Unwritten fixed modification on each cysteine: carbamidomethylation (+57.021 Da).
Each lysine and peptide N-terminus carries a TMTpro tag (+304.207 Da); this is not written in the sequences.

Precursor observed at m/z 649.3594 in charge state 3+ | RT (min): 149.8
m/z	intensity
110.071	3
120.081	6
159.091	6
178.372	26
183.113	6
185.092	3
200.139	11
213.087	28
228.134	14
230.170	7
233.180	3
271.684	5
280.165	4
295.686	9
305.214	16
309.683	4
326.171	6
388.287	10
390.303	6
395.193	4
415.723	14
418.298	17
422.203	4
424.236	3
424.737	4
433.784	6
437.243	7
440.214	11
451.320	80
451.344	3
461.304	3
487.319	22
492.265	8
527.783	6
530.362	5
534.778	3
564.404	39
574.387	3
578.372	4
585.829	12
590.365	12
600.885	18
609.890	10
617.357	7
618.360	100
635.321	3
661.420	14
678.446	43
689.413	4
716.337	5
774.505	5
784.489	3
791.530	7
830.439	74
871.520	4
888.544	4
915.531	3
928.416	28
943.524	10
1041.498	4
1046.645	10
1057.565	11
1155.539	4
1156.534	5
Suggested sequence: IS(+79.97)MPDLNLNLK (almost certain)
Molecular formula: C71[13C]14H147N16[15N]4O26PS | Share of listed intensity explained: 69% | Backbone bonds with an ion: 8 of 10 | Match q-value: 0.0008 | Protein match: AHNAK nucleoprotein (Ahnak, E9Q616) | Location: 2947-2957 | Taxon: Mus musculus | Stretches of unproven order: S2-M3, P4-D5
Peaks accounted for:
185.09: int PD-CO
200.14: int LN-CO
213.09: int PD
228.13: int LN
305.21: tag ion
326.17: int PDL
390.30: a1
418.30: b1
440.21: int PDLN
451.32: y1
487.32: b2-H3PO4
564.40: y2
618.36: b3-H3PO4
661.42: y3-NH3
678.45: y3
716.34: b3
774.51: y4-NH3
791.53: y4
830.44: b5-H3PO4
888.54: y5-NH3
928.42: b5
943.52: b6-H3PO4
1041.50: b6
1057.57: b7-H3PO4
1155.54: b7
1156.53: b7 isotope

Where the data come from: Sample species: Mus musculus. Mouse pancreas tissue from a KRAS G12D PanIN model was analysed to study the role of BCKDK and BCKDH complex loss in pancreatic neoplasia. Phosphopeptides were enriched and quantified with TMT 16-plex labelling. Sample conditions: material: pancreas tissue; extract: phosphopeptide enrichment (Fe-NTA). Digested with trypsin. The measurements used Orbitrap Fusion Lumos as the mass spectrometer and HCD for fragmentation.